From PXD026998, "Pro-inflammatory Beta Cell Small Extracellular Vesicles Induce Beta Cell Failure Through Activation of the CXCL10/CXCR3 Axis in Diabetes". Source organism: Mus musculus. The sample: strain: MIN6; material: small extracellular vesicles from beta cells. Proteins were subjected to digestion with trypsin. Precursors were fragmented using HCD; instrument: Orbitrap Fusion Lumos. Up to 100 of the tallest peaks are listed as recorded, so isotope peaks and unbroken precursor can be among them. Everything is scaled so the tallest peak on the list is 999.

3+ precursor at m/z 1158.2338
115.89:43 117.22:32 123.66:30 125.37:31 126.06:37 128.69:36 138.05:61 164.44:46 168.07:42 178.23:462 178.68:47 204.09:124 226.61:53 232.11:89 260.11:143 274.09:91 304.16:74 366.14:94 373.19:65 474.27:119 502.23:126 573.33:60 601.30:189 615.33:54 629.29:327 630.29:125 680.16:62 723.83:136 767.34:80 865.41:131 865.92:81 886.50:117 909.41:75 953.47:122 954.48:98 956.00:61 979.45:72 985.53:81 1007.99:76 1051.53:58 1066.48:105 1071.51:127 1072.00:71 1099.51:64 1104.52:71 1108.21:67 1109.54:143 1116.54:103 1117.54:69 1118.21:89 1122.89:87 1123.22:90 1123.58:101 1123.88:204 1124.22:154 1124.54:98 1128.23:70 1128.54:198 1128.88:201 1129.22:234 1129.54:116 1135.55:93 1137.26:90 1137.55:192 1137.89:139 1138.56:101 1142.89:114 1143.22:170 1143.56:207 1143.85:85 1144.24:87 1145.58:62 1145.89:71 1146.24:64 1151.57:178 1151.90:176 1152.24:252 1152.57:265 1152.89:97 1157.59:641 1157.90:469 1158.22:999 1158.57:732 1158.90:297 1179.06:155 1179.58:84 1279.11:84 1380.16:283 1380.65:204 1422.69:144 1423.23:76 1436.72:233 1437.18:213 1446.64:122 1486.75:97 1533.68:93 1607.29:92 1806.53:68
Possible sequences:
- C[Carbamidomethyl]VLEVISDSLSKPSPMPVSPEC[Carbamidomethyl]LETLQGDER: 90%
Modifications: carbamidomethylation on C1 and carbamidomethylation on C22; Elemental formula: C146H242N38O53S3; Calculated monoisotopic mass: 3471.6572 Da; Error: +6.5 ppm; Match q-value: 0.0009; Protein: Chromogranin-A (Chga, P26339); Position in protein: 35-65; Observed mass: 3471.680 Da
What each peak is: y2+ at 304.16 | y12+ at 1446.64 | y12++ at 723.83 | y13+ at 1533.68 | y13++ at 767.34 | y15++ at 865.41 | y17++ at 979.45 | y19++ at 1071.51 | y20++ at 1135.55 | y21++ at 1179.06 | y23++ at 1279.11 | y25++ at 1380.16 | y29++ at 1607.29 | b2+ at 260.11 | b3+ at 373.19 | b4+ at 502.23 | b5+ at 601.30 | a2+ at 232.11 | p+++ at 1158.22 | y15++ M+1 at 865.92 | y25++ M+1 at 1380.65